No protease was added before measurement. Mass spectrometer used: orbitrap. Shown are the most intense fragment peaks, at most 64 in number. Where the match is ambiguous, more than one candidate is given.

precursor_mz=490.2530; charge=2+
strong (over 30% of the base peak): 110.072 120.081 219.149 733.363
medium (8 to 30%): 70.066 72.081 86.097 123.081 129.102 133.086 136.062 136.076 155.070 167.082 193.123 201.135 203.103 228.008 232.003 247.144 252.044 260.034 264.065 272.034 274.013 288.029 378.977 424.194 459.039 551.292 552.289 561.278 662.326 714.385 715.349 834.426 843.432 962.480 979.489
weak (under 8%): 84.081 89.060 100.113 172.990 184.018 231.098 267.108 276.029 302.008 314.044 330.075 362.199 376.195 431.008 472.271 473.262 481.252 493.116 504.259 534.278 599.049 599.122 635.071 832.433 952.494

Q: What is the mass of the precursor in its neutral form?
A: Applying (m/z − 1.00728) × 2 yields 978.491 Da.

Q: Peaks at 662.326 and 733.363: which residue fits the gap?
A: The gap comes to 71.037. The residue that fits is alanine (A), residue mass 71.037.

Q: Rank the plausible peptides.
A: FVATGHGKY [99%]

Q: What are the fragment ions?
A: 72.081 Imm-V, 84.081 Imm-K-17, 110.072 Imm-H, 120.081 Imm-F, 136.076 Imm-Y, 219.149 a2, 247.144 b2, 481.252 parent-18^2, 504.259 y4, 561.278 y5, 662.326 y6, 715.349 y7-18, 733.363 y7, 832.433 y8

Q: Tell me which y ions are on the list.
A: y4, y5, y6, y7 and y8.

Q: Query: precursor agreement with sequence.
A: The error is -0.9 ppm, given a calculated m/z of 490.2534.

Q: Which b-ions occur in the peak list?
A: b2.

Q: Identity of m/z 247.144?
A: The identity of the m/z 247.144 peak is b2: the first 2 residues (FV), charge 1+.